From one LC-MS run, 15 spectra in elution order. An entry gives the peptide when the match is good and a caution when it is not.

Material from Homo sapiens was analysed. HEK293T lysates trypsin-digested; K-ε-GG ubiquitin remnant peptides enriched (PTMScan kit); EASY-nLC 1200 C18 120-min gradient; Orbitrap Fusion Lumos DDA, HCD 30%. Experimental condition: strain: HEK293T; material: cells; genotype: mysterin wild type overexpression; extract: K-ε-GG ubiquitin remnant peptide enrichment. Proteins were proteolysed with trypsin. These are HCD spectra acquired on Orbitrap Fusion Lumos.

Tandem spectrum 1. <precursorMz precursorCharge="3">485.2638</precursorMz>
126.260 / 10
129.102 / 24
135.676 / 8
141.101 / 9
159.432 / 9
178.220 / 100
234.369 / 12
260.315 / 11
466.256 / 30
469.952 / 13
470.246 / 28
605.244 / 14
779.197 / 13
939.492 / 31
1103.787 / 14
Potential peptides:
1. K[+114.0429]SGKPPLQNNEK (confidence 0.35)
2. KSGK[+114.0429]PPLQNNEK (confidence 0.25)
These differ only in where the modification sits.
Neutral mass: 1452.770 Da
Labelled peaks (top candidate):
| m/z | ion |
|---|---|
| 939.492 | y8 |
| 470.246 | y8²⁺ |
| 129.102 | y1-H2O |

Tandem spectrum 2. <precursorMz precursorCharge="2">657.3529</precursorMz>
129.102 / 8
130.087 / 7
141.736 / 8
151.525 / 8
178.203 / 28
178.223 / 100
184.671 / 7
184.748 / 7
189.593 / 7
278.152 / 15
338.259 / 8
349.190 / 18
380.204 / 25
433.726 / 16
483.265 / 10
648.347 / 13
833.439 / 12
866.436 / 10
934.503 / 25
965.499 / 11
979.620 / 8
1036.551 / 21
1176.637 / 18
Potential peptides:
1. HK[+114.0429]TTGQVVAMK (confidence 0.99)
Monoisotopic mass: 1312.6922 Da | Bonds covered: 6 of 10 | Protein match: Cyclin-dependent kinase 1 (CDK1, P06493) | Location: 23-33 | Neutral mass: 1312.691 Da | Order taken from the database: T4-V7, M10-K11
Labelled peaks:
| m/z | ion |
|---|---|
| 380.204 | b2 |
| 934.503 | y9 |
| 1036.551 | b9 |
| 349.190 | y3 |
| 1176.637 | y10 |
| 433.726 | b7²⁺ |
| 278.152 | y2 |
| 648.347 | prec-H2O²⁺ |
| 833.439 | y8 |
| 965.499 | b8 |
| 483.265 | b8²⁺ |
| 866.436 | b7 |
| 129.102 | y1-H2O |
| 130.087 | y1-NH3 |

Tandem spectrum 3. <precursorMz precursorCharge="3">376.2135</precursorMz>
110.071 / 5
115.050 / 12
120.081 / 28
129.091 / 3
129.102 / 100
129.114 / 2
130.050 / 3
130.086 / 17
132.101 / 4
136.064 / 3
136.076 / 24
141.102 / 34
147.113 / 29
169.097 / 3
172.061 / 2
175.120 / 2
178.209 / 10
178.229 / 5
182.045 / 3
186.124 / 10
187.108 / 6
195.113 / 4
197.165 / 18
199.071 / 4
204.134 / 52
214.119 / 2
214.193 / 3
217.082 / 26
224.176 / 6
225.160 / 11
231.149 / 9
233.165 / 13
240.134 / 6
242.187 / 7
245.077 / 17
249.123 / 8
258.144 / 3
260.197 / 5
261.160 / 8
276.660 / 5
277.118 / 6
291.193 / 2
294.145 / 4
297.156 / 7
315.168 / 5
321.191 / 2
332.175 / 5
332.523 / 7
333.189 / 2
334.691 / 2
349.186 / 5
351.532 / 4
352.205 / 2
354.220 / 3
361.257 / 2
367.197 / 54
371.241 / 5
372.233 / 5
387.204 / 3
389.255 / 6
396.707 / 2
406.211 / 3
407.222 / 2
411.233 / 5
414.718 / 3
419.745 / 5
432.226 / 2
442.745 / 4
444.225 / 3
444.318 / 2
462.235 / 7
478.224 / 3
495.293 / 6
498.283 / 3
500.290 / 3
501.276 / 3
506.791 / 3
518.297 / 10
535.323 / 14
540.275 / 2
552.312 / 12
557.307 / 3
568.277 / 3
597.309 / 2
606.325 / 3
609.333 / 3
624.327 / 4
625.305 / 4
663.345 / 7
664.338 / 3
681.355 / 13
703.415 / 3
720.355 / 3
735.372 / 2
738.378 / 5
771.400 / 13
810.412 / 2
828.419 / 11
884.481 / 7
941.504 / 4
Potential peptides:
1. KLFEK[+114.0429]YGK (confidence 0.99)
Monoisotopic mass: 1125.6182 Da | Bonds covered: 6 of 7 | Protein match: Non-POU domain-containing octamer-binding protein (NONO, Q15233) | Location: 92-99 | Neutral mass: 1125.619 Da | Order taken from the database: K1-L2
Labelled peaks:
| m/z | ion |
|---|---|
| 129.102 | y1-H2O |
| 367.197 | y3 |
| 204.134 | y2 |
| 147.113 | y1 |
| 120.081 | imm F |
| 136.076 | imm Y |
| 130.086 | y1-NH3 |
| 225.160 | b2-NH3 |
| 186.124 | b3-H2O²⁺ |
| 518.297 | b4 |
| 242.187 | b2 |
| 224.176 | b2-H2O |
| 389.255 | b3 |
| 187.108 | y2-NH3 |
| 738.378 | y5 |
| 349.186 | y3-H2O |
| 371.241 | b3-H2O |
| 609.333 | y4 |
| 500.290 | b4-H2O |
| 501.276 | b4-NH3 |
| 214.193 | a2 |
| 361.257 | a3 |

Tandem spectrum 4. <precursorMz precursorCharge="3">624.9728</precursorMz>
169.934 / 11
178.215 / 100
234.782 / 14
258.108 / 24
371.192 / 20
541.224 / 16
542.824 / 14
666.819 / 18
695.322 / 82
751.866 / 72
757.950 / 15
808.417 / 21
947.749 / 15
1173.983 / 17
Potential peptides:
1. AGELIGTC[+57.0215]K[+114.0429]GHQC[+57.0215]SLK (confidence 0.65)
2. AGELIGTC[+57.0215]KGHQC[+57.0215]SLK[+114.0429] (confidence 0.25)
These differ only in where the modification sits.
Protein match: Denticleless protein homolog (DTL, Q9NZJ0) | Location: 129-144 | Neutral mass: 1871.897 Da
Labelled peaks (top candidate):
| m/z | ion |
|---|---|
| 695.322 | y11²⁺ |
| 751.866 | y12²⁺ |
| 258.108 | b3 |
| 808.417 | y13²⁺ |
| 371.192 | b4 |
| 666.819 | y10²⁺ |

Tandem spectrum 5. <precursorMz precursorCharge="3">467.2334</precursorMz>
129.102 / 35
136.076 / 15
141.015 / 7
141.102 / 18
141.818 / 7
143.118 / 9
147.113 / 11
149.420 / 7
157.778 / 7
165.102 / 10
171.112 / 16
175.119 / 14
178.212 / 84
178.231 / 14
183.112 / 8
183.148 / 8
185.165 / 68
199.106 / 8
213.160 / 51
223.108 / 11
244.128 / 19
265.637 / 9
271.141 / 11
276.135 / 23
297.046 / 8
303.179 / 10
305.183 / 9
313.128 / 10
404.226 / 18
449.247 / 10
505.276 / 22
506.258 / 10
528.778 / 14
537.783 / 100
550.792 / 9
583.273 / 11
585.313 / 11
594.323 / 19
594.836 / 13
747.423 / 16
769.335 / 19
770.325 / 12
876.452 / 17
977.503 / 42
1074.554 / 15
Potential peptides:
1. FQLK[+114.0429]GEYDASK (confidence 0.90)
Monoisotopic mass: 1398.6779 Da | Bonds covered: 5 of 10 | Protein match: 17S U2 SnRNP complex component HTATSF1 (HTATSF1, O43719) | Location: 218-228 | Neutral mass: 1398.678 Da | Order taken from the database: F1-Q2, L3-K4, G5-E6, Y7-D8, A9-S10
Labelled peaks:
| m/z | ion |
|---|---|
| 129.102 | y1-H2O |
| 276.135 | b2 |
| 769.335 | y7 |
| 136.076 | imm Y |
| 583.273 | y5 |
| 147.113 | y1 |
| 305.183 | y3 |

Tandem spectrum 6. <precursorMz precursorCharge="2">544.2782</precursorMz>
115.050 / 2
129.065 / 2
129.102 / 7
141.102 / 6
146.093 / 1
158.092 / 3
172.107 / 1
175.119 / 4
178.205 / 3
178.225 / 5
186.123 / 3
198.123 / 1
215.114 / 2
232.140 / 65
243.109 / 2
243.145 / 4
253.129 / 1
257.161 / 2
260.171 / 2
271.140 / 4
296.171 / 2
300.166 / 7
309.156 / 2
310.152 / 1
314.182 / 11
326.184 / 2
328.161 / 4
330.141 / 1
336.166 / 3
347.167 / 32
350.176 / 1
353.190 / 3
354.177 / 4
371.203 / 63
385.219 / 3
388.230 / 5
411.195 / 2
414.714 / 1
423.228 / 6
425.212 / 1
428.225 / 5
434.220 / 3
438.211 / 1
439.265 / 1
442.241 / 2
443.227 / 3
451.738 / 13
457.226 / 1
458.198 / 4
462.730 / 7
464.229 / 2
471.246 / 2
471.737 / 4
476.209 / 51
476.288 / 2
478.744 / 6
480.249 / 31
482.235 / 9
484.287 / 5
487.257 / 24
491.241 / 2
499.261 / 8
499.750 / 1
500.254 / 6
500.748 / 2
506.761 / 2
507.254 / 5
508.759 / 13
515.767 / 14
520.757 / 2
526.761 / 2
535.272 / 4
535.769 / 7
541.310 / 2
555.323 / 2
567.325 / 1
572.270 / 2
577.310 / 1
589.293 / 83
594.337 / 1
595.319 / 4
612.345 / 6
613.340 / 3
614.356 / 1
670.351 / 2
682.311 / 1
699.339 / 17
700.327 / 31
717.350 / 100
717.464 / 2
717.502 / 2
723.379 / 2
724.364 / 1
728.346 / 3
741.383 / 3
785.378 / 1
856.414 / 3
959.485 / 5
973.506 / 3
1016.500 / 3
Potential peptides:
1. K[+114.0429]AGDALNER (confidence 0.25)
2. AGVQKEGENR (confidence 0.20)
The evidence is split between these peptides.
Neutral mass: 1086.542 Da
Labelled peaks (top candidate):
| m/z | ion |
|---|---|
| 717.350 | y6 |
| 371.203 | b3 |
| 700.327 | y6-NH3 |
| 699.339 | y6-H2O |
| 314.182 | b2 |
| 535.769 | prec-NH3²⁺ |
| 535.272 | prec-H2O²⁺ |
| 354.177 | b3-NH3 |
| 175.119 | y1 |
| 353.190 | b3-H2O |
| 158.092 | y1-NH3 |
| 296.171 | b2-H2O |
| 670.351 | b6 |
| 457.226 | b8²⁺ |
| 350.176 | y6-H2O²⁺ |

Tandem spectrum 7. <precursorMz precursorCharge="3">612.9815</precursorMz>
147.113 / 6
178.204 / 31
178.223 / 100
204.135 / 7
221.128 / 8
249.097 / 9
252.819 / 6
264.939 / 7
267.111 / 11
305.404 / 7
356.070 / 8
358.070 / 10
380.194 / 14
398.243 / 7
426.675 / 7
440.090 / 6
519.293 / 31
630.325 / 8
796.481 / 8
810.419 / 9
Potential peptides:
1. EHLLK[+114.0429]YEYQPFAGK (confidence 0.90)
Monoisotopic mass: 1835.9206 Da | Bonds covered: 6 of 13 | Protein match: WD repeat-containing protein 1 (WDR1, O75083) | Location: 91-104 | Neutral mass: 1835.923 Da | Order taken from the database: E1-H2, L4-E7, Y8-Q9, P10-A12
Labelled peaks:
| m/z | ion |
|---|---|
| 519.293 | y5 |
| 380.194 | b3 |
| 267.111 | b2 |
| 249.097 | b2-H2O |
| 810.419 | y7 |
| 630.325 | y6-NH3 |
| 204.135 | y2 |
| 147.113 | y1 |

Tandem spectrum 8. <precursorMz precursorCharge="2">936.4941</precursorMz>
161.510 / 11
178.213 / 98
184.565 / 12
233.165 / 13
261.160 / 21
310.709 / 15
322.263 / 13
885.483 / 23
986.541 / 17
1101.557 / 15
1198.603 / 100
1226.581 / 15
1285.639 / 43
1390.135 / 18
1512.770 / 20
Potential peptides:
1. IFVGGLSPDTPEEK[+114.0429]IR (confidence 0.90)
Monoisotopic mass: 1870.9789 Da | Bonds covered: 7 of 15 | Protein match: Heterogeneous nuclear ribonucleoprotein D0 (HNRNPD, Q14103) | Location: 184-199 | Neutral mass: 1870.974 Da | Order taken from the database: I1-F2, G4-L6, P11-R16
Labelled peaks:
| m/z | ion |
|---|---|
| 1198.603 | y9 |
| 1285.639 | y10 |
| 885.483 | y6 |
| 261.160 | b2 |
| 1512.770 | y13 |
| 986.541 | y7 |
| 1101.557 | y8 |
| 233.165 | a2 |

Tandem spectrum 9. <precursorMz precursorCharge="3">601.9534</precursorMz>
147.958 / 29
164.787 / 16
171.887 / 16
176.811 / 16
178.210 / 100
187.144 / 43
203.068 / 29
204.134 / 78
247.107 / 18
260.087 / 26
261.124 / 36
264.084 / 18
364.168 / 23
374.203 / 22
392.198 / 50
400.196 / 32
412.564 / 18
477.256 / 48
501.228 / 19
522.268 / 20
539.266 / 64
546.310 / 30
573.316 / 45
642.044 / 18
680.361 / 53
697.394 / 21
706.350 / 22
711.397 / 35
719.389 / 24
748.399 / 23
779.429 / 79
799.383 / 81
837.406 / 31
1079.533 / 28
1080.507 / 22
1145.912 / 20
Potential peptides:
1. MPYLK[+114.0429]EEPYFGMGK (confidence 0.90)
Monoisotopic mass: 1802.8372 Da | Bonds covered: 4 of 13 | Protein match: Alpha-ketoglutarate-dependent dioxygenase FTO (FTO, Q9C0B1) | Location: 212-225 | Neutral mass: 1802.838 Da | Order taken from the database: M1-E7, P8-Y9, G11-M12, G13-K14
Labelled peaks:
| m/z | ion |
|---|---|
| 799.383 | y7 |
| 204.134 | y2 |
| 539.266 | y5 |
| 392.198 | y4 |
| 400.196 | y7²⁺ |
| 364.168 | a3 |

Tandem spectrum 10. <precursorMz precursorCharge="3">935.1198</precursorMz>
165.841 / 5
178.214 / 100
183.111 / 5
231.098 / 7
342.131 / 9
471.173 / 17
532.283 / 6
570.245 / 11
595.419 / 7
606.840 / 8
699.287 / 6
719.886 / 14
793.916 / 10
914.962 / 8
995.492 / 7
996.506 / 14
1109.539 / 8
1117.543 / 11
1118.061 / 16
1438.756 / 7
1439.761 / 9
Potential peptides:
1. [-17.0265]-QETEVELYNEFPEPIK[+114.0429]LDKNDR (confidence 0.80)
2. [-17.0265]-QETEVELYNEFPEPIKLDK[+114.0429]NDR (confidence 0.10)
These differ only in where the modification sits.
Protein match: Ras-related protein Rab-7a (RAB7A, P51149) | Location: 176-197 | Neutral mass: 2802.338 Da
Labelled peaks (top candidate):
| m/z | ion |
|---|---|
| 471.173 | b4 |
| 719.886 | y11²⁺ |
| 996.506 | y15²⁺ |
| 1117.543 | y17²⁺ |
| 570.245 | b5 |
| 1439.761 | y11 iso1 |
| 342.131 | b3 |
| 606.840 | y9²⁺ |
| 914.962 | y14²⁺ |
| 1438.756 | y11 |
| 699.287 | b6 |
| 532.283 | y4 |

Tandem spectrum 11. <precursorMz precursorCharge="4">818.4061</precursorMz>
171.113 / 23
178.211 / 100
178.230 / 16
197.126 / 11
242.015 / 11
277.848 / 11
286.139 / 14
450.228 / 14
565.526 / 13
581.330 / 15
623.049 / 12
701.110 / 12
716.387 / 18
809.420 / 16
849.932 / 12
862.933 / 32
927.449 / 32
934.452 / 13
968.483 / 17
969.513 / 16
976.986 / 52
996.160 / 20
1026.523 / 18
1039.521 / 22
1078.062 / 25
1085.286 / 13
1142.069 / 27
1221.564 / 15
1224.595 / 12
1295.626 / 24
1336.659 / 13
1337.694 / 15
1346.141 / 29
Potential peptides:
1. VADPVVTFC[+57.0215]ETVVETSSLK[+114.0429]C[+57.0215]FAETPNKK (confidence 0.70)
2. VADPVVTFC[+57.0215]ETVVETSSLKC[+57.0215]FAETPNK[+114.0429]K (confidence 0.15)
These differ only in where the modification sits.
Protein match: 116 kDa U5 small nuclear ribonucleoprotein component (EFTUD2, Q15029) | Location: 655-682 | Neutral mass: 3269.595 Da
Labelled peaks (top candidate):
| m/z | ion |
|---|---|
| 976.986 | y16²⁺ |
| 862.933 | y14²⁺ |
| 927.449 | y15²⁺ |
| 171.113 | b2 |
| 1026.523 | y17²⁺ |
| 716.387 | y6 |
| 968.483 | y16-NH3²⁺ |
| 1221.564 | y20²⁺ |
| 581.330 | b6 |
| 286.139 | b3 |
| 1336.659 | y10 |

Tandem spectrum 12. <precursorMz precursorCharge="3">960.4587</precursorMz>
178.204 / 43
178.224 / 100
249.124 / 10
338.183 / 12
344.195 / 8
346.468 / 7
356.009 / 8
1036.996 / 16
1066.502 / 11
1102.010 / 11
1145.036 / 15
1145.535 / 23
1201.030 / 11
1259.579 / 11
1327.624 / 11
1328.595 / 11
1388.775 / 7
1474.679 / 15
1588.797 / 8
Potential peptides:
1. FTLTQSEADADILFNFSHFK[+114.0429]DYR (confidence 0.90)
Monoisotopic mass: 2878.3562 Da | Bonds covered: 8 of 22 | Protein match: Tubulin--tyrosine ligase-like protein 12 (TTLL12, Q14166) | Location: 323-345 | Neutral mass: 2878.354 Da | Order taken from the database: F1-T2, T4-Q5, S6-E7, A8-L13, N15-F16, S17-D21, Y22-R23
Labelled peaks:
| m/z | ion |
|---|---|
| 1145.535 | y18²⁺ iso1 |
| 1036.996 | y16²⁺ |
| 1145.036 | y18²⁺ |
| 1474.679 | y10 |
| 338.183 | y2 |
| 1259.579 | y20²⁺ |
| 1066.502 | y7 |
| 1327.624 | y9 |
| 249.124 | b2 |
| 344.195 | b3-H2O |

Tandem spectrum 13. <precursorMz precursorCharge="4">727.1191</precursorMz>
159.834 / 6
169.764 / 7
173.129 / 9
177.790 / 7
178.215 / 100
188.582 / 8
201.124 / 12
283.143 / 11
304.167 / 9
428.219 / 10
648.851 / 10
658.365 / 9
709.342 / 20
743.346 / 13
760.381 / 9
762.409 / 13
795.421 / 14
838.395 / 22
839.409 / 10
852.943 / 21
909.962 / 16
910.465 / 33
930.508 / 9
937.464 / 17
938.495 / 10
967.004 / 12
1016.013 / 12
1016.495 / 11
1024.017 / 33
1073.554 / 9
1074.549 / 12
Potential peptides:
1. VTVNTNMVDLNDYLQHILK[+114.0429]STNMK (confidence 0.45)
2. VTVNTNMVDLNDYLQHILKSTNMK[+114.0429] (confidence 0.40)
These differ only in where the modification sits.
Protein match: Coatomer subunit beta (COPB1, P53618) | Location: 853-876 | Neutral mass: 2904.447 Da
Labelled peaks (top candidate):
| m/z | ion |
|---|---|
| 910.465 | y14²⁺ iso1 |
| 1024.017 | y16²⁺ |
| 852.943 | y13²⁺ |
| 909.962 | y14²⁺ |
| 795.421 | y12²⁺ |
| 743.346 | b7-NH3 |
| 201.124 | b2 |
| 173.129 | a2 |
| 1073.554 | y17²⁺ |

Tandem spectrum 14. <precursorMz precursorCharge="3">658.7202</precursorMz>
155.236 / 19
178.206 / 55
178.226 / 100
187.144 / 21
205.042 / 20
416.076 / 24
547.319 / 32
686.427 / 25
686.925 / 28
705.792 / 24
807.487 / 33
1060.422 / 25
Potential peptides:
1. GMTLVTPLQLLLFASK[+114.0429]K (confidence 0.50)
2. GMTLVTPLQLLLFASKK[+114.0429] (confidence 0.10)
These differ only in where the modification sits.
Neutral mass: 1973.139 Da
Labelled peaks (top candidate):
| m/z | ion |
|---|---|
| 807.487 | y6 |
| 547.319 | y4 |
| 686.925 | y11²⁺ iso1 |
| 686.427 | y11²⁺ |

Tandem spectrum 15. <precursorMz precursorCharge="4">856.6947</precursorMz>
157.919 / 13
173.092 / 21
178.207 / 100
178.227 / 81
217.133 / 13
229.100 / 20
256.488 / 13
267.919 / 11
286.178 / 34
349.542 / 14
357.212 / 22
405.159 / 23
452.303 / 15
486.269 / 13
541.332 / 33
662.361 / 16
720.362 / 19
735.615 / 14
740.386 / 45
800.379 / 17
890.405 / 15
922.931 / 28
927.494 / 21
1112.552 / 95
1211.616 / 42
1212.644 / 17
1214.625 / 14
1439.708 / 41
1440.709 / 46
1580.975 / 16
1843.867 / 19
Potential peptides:
1. TALALAIAQELGSK[+114.0429]VPFC[+57.0215]PMVGSEVYSTEIK (confidence 0.90)
Monoisotopic mass: 3422.7466 Da | Bonds covered: 10 of 30 | Protein match: RuvB-like 1 (RUVBL1, Q9Y265) | Location: 77-107 | Neutral mass: 3422.750 Da | Order taken from the database: T1-A2, L5-A6, I7-V15, P16-F17, P19-M20, G22-V25, Y26-K31
Labelled peaks:
| m/z | ion |
|---|---|
| 1112.552 | y10 |
| 1440.709 | y13 iso1 |
| 740.386 | y6 |
| 1211.616 | y11 |
| 1439.708 | y13 |
| 286.178 | b3 |
| 541.332 | b6 |
| 405.159 | PFC[+57.0215] internal |
| 357.212 | b4 |
| 173.092 | b2 |
| 229.100 | PM internal |
| 1843.867 | y16 |
| 720.362 | y13²⁺ |
| 800.379 | y14²⁺ |
| 486.269 | GSK[+114.0429]V internal |